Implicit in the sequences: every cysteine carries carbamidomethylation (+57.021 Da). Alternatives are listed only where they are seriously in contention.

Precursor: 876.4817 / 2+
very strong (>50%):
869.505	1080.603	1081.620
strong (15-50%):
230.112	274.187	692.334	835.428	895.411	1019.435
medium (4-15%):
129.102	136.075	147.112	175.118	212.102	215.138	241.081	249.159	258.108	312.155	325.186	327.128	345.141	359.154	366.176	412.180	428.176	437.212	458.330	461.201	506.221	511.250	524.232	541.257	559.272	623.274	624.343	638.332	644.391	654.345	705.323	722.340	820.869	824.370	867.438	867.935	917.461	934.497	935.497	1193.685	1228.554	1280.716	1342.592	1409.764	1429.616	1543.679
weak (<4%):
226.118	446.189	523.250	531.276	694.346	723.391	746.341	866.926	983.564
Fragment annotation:
147.11  y1 +K
458.33  y4 +VLV
644.39  y6 +GE
869.51  y9 +PGA
1080.60  y11 +PN
1193.69  y12 +L
1280.72  y13 +S
1409.76  y14 +E
215.14  b2 +IT
559.27  b5 +QES
129.10  y1-H2O
325.19  b3-H2O
541.26  b5-H2O
654.35  b6-H2O
531.28  a5
226.12  int(PGA)
258.11  int(AGE)
327.13  int(QES-H2O)
345.14  int(QES)
359.15  int(TQE)
366.18  int(PNPG)
412.18  int(PGAGE)
437.21  int(PNPGA)
446.19  int(TQES)
511.25  int(PGAGEV)
Top hit: ITQESLPNPGAGEVLVK
Confidence: 0.99
Modified residues: none
Elemental formula: C77H130N20O26
Mass error: +1.3 ppm
Bonds covered: 9 of 16
Species: Mytilus edulis
Neutral mass: 1750.949 Da
Residues whose order the peaks leave open: I1-T2, P7-N8, P9-A11, G12-E13, V14-V16

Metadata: Material from Mytilus edulis was analysed. The sample: material: digestive gland mitochondria; extract: phosphoprotein enrichment; treatment: hypoxia-reoxygenation (10 min anoxia, 15 min reoxygenation). Proteolysis was carried out with trypsin. Acquired on Q Exactive.